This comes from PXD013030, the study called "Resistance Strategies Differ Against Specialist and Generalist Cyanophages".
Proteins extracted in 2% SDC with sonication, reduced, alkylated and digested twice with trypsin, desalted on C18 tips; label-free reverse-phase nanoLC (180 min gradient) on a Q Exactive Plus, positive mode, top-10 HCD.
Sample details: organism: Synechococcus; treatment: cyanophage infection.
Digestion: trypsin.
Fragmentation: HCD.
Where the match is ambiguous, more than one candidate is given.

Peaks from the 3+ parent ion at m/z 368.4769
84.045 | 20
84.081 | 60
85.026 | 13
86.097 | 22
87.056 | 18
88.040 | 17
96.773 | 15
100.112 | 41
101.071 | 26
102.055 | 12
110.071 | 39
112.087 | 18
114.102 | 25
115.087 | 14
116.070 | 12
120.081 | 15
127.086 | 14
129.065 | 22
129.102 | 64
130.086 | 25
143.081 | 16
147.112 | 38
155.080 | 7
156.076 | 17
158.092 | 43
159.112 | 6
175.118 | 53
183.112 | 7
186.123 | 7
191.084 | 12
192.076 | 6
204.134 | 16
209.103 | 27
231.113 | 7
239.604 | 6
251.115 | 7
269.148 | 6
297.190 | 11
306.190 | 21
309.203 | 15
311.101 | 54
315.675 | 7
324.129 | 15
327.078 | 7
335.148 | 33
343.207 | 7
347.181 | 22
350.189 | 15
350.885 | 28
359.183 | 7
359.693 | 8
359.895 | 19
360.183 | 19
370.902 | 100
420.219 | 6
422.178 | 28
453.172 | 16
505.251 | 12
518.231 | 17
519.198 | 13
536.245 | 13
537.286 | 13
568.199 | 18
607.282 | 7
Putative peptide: AHDEDNSC[Carbamidomethyl]R
Estimated probability: 99%
Elemental formula: C40H62N16O19S
Precursor error: -0.8 ppm
Share of listed intensity explained: 28%
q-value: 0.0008
Precursor neutral mass: 1102.409 Da
Assignments:
84.045 → E-H2O immonium
87.056 → N immonium
88.040 → D immonium
102.055 → E immonium
110.071 → H immonium
112.087 → R-NH3 immonium
158.092 → y1-NH3
175.118 → y1
209.103 → b2
324.129 → b3
335.148 → y2
422.178 → y3
453.172 → b4
519.198 → y4-NH3
568.199 → b5